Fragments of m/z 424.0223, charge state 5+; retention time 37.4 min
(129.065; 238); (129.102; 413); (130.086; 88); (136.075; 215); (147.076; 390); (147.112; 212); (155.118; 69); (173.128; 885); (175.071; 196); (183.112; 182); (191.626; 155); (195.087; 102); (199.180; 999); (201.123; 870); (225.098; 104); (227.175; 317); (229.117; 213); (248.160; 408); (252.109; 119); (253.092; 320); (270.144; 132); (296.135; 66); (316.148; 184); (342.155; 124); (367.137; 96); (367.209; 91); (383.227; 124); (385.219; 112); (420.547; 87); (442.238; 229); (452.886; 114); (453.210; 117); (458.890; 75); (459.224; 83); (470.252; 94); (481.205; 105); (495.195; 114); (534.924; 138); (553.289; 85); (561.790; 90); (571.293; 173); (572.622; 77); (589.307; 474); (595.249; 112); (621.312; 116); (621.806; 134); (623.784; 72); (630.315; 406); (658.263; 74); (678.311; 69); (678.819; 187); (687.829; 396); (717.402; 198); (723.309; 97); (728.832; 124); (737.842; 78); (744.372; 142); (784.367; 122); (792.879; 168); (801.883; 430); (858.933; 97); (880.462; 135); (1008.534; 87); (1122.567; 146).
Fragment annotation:
147.11  y1
248.16  y2
385.22  y3
442.24  y4
589.31  y5
717.40  y6
880.46  y7
1122.57  y9
561.79  y9(2+)
630.32  y10(2+)
420.55  y10(3+)
687.83  y11(2+)
458.89  y11(3+)
744.37  y12(2+)
801.88  y13(2+)
534.92  y13(3+)
572.62  y14(3+)
227.18  b2
129.10  y1-H2O
130.09  y1-NH3
367.21  y3-H2O
571.29  y5-H2O
621.31  y10-H2O(2+)
621.81  y10-NH3(2+)
678.82  y11-H2O(2+)
792.88  y13-H2O(2+)
383.23  b4-H2O
199.18  a2
147.08  internal SS-CO
173.13  internal LS-CO
175.07  internal SS
183.11  internal LS-H2O
195.09  internal GH
201.12  internal LS
225.10  internal DH-CO
229.12  internal LD
252.11  internal HN
253.09  internal DH
296.14  internal GHT
316.15  internal SLD
342.16  internal FGH
367.14  internal DHN
470.25  internal KFGH
481.21  internal DIDH
495.20  internal DHNQ
136.08  immonium Y
459.22  y11(3+) 13C
Top hit: LLSSLDIDHNQYKFGHTK [very high, 99%]
Mods: none
Explained intensity: 86%
Precursor neutral mass: 2115.075 Da

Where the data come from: This one is from Homo sapiens. Sample details: clinical group: histologically normal; time: fetal; material: heart; extract: basic reversed-phase peptide fractionation; method: basic reversed-phase fractionation, LTQ Orbitrap Elite; fraction: 23. Digestion protease: trypsin. The spectra were recorded with HCD fragmentation.